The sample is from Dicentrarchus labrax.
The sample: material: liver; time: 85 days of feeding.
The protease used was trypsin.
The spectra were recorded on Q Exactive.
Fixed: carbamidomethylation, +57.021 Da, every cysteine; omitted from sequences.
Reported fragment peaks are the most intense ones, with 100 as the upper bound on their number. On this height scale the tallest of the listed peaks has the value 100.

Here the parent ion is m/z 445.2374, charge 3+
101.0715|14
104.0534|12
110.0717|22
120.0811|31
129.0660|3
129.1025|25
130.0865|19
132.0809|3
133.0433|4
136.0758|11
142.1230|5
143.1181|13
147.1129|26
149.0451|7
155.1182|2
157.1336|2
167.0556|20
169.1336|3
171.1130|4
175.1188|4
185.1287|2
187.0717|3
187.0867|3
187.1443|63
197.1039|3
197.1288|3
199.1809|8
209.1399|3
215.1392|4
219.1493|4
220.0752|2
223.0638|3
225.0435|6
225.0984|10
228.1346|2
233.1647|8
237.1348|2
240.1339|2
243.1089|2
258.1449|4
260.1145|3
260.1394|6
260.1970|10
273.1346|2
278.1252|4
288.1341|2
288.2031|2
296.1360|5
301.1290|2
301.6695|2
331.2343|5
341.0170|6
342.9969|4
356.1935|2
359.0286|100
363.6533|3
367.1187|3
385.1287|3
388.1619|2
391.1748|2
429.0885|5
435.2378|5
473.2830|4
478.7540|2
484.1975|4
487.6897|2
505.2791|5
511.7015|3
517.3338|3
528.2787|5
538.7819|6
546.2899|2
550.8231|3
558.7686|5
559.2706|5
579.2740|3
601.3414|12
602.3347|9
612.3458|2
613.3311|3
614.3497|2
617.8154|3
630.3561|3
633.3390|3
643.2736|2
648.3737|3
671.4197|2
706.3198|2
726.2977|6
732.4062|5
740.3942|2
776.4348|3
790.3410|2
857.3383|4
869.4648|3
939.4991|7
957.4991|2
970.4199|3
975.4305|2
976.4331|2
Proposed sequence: VASHYQMSVALK (very high, 99%)
Calculated monoisotopic mass: 1332.6860 Da | Precursor error: +3.3 ppm | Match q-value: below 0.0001 | Organism: Dicentrarchus labrax | Stretches of unproven order: S8-V9
What each peak is: 147.1129 [y(1) +K] | 260.1970 [y(2) +L] | 331.2343 [y(3) +A] | 517.3338 [y(5) +SV] | 648.3737 [y(6) +M] | 776.4348 [y(7) +Q] | 939.4991 [y(8) +Y] | 538.7819 [y(9)++ +H] | 617.8154 [y(11)++ +AS] | 171.1130 [b(2) +VA] | 258.1449 [b(3) +S] | 129.1025 [y(1)-H2O] | 130.0865 [y(1)-NH3] | 240.1339 [b(3)-H2O] | 143.1181 [a(2)] | 278.1252 [ASH-H2O internal] | 296.1360 [ASH internal] | 388.1619 [SHY internal] | 101.0715 [imm Q] | 104.0534 [imm M] | 110.0717 [imm H] | 136.0758 [imm Y]